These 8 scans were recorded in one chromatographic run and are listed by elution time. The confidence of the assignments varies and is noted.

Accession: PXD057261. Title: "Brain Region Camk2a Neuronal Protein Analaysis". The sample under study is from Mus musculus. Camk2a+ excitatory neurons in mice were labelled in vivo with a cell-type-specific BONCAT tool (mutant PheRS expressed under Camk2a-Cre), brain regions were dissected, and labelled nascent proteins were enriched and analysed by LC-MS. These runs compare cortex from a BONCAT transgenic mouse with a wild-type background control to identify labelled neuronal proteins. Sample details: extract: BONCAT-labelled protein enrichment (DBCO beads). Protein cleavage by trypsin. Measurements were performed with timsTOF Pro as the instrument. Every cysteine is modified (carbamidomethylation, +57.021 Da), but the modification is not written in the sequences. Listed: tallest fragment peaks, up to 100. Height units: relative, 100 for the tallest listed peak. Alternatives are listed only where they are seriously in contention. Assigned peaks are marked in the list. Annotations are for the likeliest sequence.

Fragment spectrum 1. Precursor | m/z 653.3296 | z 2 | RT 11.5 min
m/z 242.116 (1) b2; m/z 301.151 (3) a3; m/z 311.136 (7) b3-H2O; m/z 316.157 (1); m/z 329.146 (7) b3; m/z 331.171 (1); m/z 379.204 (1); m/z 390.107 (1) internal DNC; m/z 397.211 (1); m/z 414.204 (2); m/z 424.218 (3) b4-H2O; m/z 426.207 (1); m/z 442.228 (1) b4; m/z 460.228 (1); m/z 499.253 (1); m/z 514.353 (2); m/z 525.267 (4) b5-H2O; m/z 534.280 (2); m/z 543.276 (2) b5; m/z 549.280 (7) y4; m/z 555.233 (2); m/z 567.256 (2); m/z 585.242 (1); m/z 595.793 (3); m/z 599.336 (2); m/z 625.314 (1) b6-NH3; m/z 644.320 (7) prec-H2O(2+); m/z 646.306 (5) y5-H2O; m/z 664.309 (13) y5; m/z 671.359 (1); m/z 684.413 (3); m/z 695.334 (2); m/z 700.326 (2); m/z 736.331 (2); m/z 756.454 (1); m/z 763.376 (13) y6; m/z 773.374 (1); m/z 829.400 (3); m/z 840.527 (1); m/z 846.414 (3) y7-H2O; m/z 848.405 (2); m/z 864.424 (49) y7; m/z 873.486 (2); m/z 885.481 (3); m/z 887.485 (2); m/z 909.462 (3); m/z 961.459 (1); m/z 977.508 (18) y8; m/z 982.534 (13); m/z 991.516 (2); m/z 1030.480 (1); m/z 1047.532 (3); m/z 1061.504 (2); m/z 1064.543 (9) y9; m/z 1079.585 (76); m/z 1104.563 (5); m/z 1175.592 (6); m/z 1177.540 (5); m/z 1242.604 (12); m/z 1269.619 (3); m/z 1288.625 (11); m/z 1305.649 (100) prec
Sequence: (+27.99)-VNSITVDNCKK (highly likely)
Calculated monoisotopic mass: 1304.6395 Da

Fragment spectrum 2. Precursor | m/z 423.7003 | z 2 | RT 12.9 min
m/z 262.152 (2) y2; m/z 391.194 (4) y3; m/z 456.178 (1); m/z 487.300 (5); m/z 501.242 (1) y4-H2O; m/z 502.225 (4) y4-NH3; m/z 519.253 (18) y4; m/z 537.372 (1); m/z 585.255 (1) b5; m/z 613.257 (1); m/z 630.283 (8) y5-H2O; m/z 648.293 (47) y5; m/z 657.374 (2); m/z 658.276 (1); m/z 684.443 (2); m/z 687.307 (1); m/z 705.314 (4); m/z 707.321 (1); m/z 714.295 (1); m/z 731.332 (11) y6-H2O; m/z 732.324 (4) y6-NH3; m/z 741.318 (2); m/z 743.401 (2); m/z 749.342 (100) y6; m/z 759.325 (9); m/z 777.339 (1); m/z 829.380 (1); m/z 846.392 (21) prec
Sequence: PTEQESR (almost certain)
Calculated monoisotopic mass: 845.3879 Da

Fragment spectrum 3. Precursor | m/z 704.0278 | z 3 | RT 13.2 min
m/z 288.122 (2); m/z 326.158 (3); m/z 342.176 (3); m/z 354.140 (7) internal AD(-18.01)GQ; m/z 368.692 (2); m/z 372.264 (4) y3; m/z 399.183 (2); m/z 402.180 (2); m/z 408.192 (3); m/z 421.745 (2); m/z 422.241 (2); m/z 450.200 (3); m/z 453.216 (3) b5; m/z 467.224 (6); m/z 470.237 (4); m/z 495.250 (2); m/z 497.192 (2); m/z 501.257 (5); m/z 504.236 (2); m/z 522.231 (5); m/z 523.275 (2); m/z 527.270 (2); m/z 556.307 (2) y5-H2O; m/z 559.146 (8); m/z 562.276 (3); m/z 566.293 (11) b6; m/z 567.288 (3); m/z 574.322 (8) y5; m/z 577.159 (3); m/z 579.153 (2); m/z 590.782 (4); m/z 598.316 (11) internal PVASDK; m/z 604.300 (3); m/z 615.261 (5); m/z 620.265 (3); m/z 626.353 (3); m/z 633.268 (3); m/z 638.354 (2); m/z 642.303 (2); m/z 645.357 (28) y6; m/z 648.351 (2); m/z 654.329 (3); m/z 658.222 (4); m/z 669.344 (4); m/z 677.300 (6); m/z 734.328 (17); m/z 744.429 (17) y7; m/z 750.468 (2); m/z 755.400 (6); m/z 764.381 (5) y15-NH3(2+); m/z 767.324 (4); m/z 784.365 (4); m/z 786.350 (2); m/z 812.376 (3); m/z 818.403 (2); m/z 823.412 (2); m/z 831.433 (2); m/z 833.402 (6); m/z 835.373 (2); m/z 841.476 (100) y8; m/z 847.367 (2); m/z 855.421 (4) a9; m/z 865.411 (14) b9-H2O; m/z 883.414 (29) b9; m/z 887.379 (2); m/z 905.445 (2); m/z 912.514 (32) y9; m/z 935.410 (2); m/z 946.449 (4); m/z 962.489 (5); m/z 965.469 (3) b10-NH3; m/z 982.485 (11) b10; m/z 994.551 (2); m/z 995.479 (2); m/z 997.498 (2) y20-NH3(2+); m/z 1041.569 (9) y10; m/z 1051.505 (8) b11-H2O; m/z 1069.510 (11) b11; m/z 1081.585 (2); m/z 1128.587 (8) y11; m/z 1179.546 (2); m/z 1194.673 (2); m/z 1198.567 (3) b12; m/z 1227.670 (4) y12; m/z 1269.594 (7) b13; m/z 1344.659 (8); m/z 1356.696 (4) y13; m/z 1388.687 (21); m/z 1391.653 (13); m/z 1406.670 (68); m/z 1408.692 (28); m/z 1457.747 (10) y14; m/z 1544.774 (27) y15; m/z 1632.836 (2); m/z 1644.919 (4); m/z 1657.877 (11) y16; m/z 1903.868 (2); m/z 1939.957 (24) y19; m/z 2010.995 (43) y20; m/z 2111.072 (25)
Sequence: VAD(-18.01)GQISTEVSEAPVASDKPK (highly likely)
Calculated monoisotopic mass: 2109.0590 Da

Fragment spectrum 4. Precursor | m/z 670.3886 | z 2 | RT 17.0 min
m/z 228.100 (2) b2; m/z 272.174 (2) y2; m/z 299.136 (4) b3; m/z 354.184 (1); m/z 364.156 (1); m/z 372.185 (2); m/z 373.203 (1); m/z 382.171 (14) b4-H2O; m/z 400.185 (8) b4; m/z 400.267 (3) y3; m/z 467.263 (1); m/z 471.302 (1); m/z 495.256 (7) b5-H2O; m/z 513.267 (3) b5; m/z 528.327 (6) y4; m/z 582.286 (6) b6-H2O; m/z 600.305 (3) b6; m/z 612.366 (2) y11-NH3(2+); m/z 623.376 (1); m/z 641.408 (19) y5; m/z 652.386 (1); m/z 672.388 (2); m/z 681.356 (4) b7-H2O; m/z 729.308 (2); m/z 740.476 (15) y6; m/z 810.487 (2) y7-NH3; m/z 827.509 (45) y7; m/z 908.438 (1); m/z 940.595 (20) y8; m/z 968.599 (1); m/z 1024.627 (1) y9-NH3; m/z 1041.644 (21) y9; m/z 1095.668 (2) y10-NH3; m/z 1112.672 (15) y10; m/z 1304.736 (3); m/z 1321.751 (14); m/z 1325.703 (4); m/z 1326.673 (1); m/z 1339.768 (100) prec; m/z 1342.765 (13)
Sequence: (+27.99)-AQATISVLQKPR (highly likely)
Calculated monoisotopic mass: 1338.7619 Da

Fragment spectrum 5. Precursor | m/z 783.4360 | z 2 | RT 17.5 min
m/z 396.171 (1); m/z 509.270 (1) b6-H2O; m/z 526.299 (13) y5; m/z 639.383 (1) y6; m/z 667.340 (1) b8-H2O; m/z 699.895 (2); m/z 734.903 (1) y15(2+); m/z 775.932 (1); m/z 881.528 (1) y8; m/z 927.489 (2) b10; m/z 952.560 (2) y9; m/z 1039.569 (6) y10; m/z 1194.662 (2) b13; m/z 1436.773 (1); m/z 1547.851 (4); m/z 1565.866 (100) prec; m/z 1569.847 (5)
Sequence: PASSALSANKIPGPQK (highly likely)
Calculated monoisotopic mass: 1564.8573 Da

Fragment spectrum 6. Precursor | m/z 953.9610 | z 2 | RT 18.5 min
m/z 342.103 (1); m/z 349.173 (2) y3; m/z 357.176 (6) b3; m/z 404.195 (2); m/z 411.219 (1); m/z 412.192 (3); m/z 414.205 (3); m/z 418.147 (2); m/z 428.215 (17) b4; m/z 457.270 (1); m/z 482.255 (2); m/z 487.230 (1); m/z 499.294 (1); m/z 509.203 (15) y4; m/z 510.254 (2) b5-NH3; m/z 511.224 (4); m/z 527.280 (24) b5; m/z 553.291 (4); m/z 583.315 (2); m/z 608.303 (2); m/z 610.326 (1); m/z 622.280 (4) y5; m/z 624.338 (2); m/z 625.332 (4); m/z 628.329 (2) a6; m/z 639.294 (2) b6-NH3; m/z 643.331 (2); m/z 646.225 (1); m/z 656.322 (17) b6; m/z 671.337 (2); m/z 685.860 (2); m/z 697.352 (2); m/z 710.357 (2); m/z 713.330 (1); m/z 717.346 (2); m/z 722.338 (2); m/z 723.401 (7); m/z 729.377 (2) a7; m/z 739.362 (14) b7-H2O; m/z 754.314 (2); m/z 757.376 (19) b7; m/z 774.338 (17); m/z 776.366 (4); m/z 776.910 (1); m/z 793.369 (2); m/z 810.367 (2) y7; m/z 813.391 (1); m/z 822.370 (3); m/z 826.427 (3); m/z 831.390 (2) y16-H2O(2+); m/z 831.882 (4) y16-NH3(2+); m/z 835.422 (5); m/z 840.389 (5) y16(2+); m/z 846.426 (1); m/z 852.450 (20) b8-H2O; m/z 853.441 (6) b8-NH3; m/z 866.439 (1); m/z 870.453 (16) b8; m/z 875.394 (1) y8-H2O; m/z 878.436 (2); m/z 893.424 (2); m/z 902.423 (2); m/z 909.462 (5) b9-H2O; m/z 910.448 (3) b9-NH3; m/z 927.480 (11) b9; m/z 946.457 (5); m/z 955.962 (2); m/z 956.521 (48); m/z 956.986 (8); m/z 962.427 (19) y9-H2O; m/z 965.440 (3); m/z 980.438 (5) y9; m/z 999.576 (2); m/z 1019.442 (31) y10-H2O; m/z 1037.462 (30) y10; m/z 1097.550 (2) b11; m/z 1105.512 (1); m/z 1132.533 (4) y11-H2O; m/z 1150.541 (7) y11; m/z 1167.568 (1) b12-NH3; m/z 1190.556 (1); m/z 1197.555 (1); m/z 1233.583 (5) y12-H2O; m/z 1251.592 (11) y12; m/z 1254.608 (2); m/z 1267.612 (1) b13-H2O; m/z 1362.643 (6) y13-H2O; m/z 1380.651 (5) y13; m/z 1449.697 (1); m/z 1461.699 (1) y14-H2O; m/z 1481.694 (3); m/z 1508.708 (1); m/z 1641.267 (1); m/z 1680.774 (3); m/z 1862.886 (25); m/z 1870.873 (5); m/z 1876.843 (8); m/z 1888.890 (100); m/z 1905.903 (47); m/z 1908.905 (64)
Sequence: NLEAVETLGST(-18.01)STICSDK (more likely than not); or NLEAVETLGS(-18.01)TSTICSDK (less likely)

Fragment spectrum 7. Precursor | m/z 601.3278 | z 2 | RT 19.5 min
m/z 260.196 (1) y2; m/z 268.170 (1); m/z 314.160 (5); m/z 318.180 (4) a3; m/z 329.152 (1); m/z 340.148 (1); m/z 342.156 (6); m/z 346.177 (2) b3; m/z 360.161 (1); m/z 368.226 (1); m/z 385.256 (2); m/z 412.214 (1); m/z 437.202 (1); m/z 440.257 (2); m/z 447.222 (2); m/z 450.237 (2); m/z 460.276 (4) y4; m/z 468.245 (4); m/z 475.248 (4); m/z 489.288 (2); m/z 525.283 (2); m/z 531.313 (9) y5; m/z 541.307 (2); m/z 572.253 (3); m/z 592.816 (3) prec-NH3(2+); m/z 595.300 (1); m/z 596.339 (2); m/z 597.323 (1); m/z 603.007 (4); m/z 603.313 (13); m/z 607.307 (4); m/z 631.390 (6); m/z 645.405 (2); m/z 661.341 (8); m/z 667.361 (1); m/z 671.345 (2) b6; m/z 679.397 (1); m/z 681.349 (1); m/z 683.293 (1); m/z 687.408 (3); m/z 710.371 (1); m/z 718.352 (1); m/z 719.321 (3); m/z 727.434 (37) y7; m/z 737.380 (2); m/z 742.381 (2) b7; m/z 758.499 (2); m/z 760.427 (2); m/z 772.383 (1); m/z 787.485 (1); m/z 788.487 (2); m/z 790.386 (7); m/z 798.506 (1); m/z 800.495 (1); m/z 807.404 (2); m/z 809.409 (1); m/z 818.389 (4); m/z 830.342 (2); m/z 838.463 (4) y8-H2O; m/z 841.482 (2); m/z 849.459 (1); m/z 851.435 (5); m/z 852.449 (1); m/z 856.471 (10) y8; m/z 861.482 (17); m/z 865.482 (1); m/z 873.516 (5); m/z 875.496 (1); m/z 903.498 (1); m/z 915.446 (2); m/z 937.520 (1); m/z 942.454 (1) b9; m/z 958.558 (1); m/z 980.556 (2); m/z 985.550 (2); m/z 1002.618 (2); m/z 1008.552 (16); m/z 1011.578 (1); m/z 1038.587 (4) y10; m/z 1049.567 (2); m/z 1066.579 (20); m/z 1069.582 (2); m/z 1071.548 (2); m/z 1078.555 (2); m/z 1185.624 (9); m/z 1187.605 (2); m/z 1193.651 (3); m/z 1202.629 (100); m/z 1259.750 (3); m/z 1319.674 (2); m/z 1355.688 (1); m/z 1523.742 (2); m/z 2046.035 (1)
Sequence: YS(-18.01)LEPVAAELK (highly likely)
Calculated monoisotopic mass: 1200.6390 Da

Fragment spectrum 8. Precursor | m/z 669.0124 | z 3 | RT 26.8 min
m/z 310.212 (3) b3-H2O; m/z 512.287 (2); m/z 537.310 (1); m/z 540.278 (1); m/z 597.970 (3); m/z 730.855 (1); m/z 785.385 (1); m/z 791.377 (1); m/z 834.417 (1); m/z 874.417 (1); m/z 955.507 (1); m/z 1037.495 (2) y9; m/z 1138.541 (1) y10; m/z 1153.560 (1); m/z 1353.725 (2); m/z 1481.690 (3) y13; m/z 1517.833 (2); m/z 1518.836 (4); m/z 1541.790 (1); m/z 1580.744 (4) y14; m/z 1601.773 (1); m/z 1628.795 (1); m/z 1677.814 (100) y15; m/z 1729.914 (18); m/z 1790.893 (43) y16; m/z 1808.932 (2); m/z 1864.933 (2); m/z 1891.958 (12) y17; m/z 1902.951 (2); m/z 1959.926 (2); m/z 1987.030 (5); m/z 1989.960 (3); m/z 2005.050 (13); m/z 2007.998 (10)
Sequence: ITLPVD(-18.01)FVTADKFDENAK (less likely)